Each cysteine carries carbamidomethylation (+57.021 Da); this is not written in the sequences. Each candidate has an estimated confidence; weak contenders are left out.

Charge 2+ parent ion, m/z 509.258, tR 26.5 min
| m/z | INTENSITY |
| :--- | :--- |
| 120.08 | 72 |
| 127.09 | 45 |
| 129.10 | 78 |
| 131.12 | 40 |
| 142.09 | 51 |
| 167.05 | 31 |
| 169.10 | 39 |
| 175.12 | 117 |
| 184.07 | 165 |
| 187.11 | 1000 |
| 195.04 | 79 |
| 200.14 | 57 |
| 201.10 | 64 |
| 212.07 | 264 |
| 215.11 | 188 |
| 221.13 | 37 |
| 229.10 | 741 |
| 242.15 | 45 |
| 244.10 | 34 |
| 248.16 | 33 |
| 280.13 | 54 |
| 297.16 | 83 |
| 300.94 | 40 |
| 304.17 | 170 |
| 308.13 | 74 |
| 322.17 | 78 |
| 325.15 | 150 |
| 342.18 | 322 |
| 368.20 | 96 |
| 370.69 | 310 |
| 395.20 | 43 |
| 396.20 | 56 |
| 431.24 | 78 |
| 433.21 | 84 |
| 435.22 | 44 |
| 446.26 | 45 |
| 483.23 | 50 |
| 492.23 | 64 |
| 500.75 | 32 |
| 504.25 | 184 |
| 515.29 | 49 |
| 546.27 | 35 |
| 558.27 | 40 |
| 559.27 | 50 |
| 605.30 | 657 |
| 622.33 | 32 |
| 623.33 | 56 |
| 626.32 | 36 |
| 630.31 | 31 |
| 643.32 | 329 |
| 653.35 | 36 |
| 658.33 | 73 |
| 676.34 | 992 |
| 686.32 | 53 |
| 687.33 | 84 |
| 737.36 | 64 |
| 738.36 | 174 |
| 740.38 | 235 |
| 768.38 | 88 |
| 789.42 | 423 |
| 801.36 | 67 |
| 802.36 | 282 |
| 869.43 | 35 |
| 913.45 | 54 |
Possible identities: {"NNLATAEER": "confident, 99%"}
PTMs: none; Chemical formula: C40H68N14O17; Explained intensity: 47%; Bond coverage: 7 of 8; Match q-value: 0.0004; Protein match: Peptide chain release factor 2 (prfB, A0AAW9K2R8); Species: Carnobacterium maltaromaticum; Observed mass: 1016.501 Da
Peak annotations: {"175.12": "y(1)", "304.17": "y(2)", "433.21": "y(3)", "504.25": "y(4)", "605.30": "y(5)", "676.34": "y(6)", "789.42": "y(7)", "229.10": "b(2)", "342.18": "b(3)", "658.33": "y(6)-18", "212.07": "b(2)-17", "325.15": "b(3)-17", "396.20": "b(4)-17", "201.10": "a(2)", "500.75": "parent-17^2+"}

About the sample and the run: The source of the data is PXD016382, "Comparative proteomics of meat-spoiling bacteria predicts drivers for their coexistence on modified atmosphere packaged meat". Conditions of this sample: material: bacterial cells; medium: meat simulation medium; time: exponential growth phase. Digestion enzyme: trypsin. Mass spectrometer: Q Exactive HF-X. Fragmentation method: HCD.